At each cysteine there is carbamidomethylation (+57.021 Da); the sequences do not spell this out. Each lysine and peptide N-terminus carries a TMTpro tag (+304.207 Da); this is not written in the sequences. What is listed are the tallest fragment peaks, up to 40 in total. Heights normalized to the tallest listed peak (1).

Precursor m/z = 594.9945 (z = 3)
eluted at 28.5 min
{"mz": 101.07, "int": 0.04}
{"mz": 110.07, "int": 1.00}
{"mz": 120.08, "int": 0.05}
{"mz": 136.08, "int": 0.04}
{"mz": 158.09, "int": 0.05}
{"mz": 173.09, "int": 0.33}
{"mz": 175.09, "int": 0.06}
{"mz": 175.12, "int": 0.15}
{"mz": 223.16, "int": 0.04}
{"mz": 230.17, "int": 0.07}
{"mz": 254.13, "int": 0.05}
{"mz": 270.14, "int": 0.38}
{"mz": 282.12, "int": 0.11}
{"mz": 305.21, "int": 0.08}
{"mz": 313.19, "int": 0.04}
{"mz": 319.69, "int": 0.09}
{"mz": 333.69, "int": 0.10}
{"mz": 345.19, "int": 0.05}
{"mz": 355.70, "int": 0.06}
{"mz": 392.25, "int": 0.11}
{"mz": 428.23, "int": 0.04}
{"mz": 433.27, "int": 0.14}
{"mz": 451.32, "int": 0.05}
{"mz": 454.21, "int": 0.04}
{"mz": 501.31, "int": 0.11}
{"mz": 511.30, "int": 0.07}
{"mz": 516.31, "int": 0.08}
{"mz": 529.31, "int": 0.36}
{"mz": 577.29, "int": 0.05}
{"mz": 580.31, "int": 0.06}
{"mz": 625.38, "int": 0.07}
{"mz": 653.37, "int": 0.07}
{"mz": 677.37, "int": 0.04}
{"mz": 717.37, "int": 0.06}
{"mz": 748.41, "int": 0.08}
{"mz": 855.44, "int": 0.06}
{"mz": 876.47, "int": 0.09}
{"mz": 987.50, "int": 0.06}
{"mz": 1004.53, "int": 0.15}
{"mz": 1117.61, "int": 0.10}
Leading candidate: SHHLQQANIQFR
Posterior probability: 99%
Calculated monoisotopic mass: 1781.9610 Da
Precursor error: +0.4 ppm
Explained intensity: 57%
Backbone bonds with an ion: 8 of 11
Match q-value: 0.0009
Precursor neutral mass: 1781.962 Da
Termini: one end was not made by the enzyme
Stretches of unproven order: N8-F11
Fragment ions:
{"mz": 101.07, "int": 0.04} [imm Q]
{"mz": 110.07, "int": 1.00} [imm H]
{"mz": 120.08, "int": 0.05} [imm F]
{"mz": 136.08, "int": 0.04} [unknown]
{"mz": 158.09, "int": 0.05} [y1-NH3]
{"mz": 173.09, "int": 0.33} [unknown]
{"mz": 175.09, "int": 0.06} [unknown]
{"mz": 175.12, "int": 0.15} [y1]
{"mz": 223.16, "int": 0.04} [unknown]
{"mz": 230.17, "int": 0.07} [unknown]
{"mz": 254.13, "int": 0.05} [unknown]
{"mz": 270.14, "int": 0.38} [unknown]
{"mz": 282.12, "int": 0.11} [unknown]
{"mz": 305.21, "int": 0.08} [whole tag]
{"mz": 313.19, "int": 0.04} [unknown]
{"mz": 319.69, "int": 0.09} [unknown]
{"mz": 333.69, "int": 0.10} [b3++]
{"mz": 345.19, "int": 0.05} [unknown]
{"mz": 355.70, "int": 0.06} [unknown]
{"mz": 392.25, "int": 0.11} [b1]
{"mz": 428.23, "int": 0.04} [unknown]
{"mz": 433.27, "int": 0.14} [unknown]
{"mz": 451.32, "int": 0.05} [unknown]
{"mz": 454.21, "int": 0.04} [unknown]
{"mz": 501.31, "int": 0.11} [a2]
{"mz": 511.30, "int": 0.07} [b2-H2O]
{"mz": 516.31, "int": 0.08} [unknown]
{"mz": 529.31, "int": 0.36} [b2]
{"mz": 577.29, "int": 0.05} [unknown]
{"mz": 580.31, "int": 0.06} [unknown]
{"mz": 625.38, "int": 0.07} [unknown]
{"mz": 653.37, "int": 0.07} [unknown]
{"mz": 677.37, "int": 0.04} [y5]
{"mz": 717.37, "int": 0.06} [unknown]
{"mz": 748.41, "int": 0.08} [y6]
{"mz": 855.44, "int": 0.06} [unknown]
{"mz": 876.47, "int": 0.09} [y7]
{"mz": 987.50, "int": 0.06} [y8-NH3]
{"mz": 1004.53, "int": 0.15} [y8]
{"mz": 1117.61, "int": 0.10} [y9]

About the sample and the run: This sample is of Homo sapiens origin. Digestion of the proteins employed trypsin. Which instrument and fragmentation? Q Exactive and HCD.